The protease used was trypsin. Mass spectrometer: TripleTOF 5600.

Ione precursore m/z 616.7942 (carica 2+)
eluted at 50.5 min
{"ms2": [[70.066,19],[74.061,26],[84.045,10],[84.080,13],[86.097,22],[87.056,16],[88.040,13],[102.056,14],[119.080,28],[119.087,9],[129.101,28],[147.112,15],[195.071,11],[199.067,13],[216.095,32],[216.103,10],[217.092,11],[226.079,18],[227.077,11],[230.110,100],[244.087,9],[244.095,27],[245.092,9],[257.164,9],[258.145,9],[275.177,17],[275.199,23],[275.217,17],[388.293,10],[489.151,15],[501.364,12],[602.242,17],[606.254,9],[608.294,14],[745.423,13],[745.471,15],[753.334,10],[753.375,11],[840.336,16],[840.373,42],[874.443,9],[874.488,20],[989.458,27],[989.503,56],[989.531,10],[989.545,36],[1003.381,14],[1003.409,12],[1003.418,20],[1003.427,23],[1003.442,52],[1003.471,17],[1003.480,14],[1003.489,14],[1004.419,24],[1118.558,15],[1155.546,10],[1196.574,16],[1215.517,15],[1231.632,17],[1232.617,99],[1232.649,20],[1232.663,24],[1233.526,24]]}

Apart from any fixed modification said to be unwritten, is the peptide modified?
No, nothing to report.

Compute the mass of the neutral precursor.
Neutral mass = 2 × (m/z − 1.00728) = 1231.574 Da.

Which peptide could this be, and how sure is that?
NEDEEDLIKK, probability 99%

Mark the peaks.
84.05 is imm. E-H2O, 84.08 is imm. K-NH3, 86.10 is imm. L/I, 87.06 is a1+, 88.04 is imm. D, 102.06 is imm. E, 129.10 is y1-H2O+, 147.11 is y1+, 216.10 is a2+, 226.08 is b2-H2O+, 244.10 is b2+, 275.20 is y2+, 388.29 is y3+, 501.36 is y4+, 608.29 is precursor-NH3++, 745.42 is y6+, 874.49 is y7+, 989.50 is y8+, 1118.56 is y9+

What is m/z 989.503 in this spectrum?
Assignment for m/z 989.503: y8+, i.e. the last 8 residues (DEEDLIKK), charge 1+.